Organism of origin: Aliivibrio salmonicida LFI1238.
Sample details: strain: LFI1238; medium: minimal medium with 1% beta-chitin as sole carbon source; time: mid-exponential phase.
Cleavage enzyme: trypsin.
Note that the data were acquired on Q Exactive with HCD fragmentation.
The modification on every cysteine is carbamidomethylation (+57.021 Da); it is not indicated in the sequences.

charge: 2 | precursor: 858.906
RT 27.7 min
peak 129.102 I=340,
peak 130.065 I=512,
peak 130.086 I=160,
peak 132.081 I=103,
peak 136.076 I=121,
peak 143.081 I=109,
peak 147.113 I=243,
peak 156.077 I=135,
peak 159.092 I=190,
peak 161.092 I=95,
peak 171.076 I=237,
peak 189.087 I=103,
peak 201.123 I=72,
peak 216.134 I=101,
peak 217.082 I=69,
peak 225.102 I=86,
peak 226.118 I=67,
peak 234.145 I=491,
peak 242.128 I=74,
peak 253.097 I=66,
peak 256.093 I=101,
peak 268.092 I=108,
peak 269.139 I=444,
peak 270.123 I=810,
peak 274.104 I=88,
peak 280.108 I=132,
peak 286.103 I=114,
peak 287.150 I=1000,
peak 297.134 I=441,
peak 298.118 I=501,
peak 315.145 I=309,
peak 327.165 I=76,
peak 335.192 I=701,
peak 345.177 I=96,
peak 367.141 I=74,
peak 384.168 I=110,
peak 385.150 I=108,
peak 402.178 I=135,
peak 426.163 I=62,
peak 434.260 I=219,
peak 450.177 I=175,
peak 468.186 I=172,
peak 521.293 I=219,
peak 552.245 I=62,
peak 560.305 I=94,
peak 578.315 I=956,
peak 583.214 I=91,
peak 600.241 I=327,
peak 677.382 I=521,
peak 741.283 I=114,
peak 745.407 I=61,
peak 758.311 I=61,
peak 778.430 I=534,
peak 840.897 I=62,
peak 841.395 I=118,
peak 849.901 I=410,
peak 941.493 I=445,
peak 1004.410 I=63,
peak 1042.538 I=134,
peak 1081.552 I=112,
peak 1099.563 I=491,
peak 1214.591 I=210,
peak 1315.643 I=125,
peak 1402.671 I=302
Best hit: QWSTDGTYTVGSVTSK
Chance of being right: 99%
Monoisotopic mass: 1715.8002 Da
Bond coverage: 14 of 15
Protein: Exported protein (VSAL_I1554, B6ELS1)
Position in protein: 200-215
Taxon: Aliivibrio salmonicida
Observed mass: 1715.797 Da
Labelled peaks:
- 147.113: y1
- 234.145: y2
- 335.192: y3
- 434.260: y4
- 521.293: y5
- 578.315: y6
- 677.382: y7
- 778.430: y8
- 941.493: y9
- 1042.538: y10
- 1099.563: y11
- 1214.591: y12
- 1315.643: y13
- 1402.671: y14
- 315.145: b2
- 402.178: b3
- 129.102: y1-H2O
- 130.086: y1-NH3
- 216.134: y2-H2O
- 560.305: y6-H2O
- 1081.552: y11-H2O
- 297.134: b2-H2O
- 298.118: b2-NH3
- 384.168: b3-H2O
- 385.150: b3-NH3
- 600.241: b5-H2O
- 758.311: b7-H2O
- 287.150: a2
- 849.901: prec-H2O^2
- 161.092: internal ST-CO
- 171.076: internal ST-H2O
- 189.087: internal ST
- 201.123: internal TV
- 217.082: internal TD
- 256.093: internal TDG-H2O
- 274.104: internal TDG
- 345.177: internal TVGS
- 136.076: Imm-Y
- 159.092: Imm-W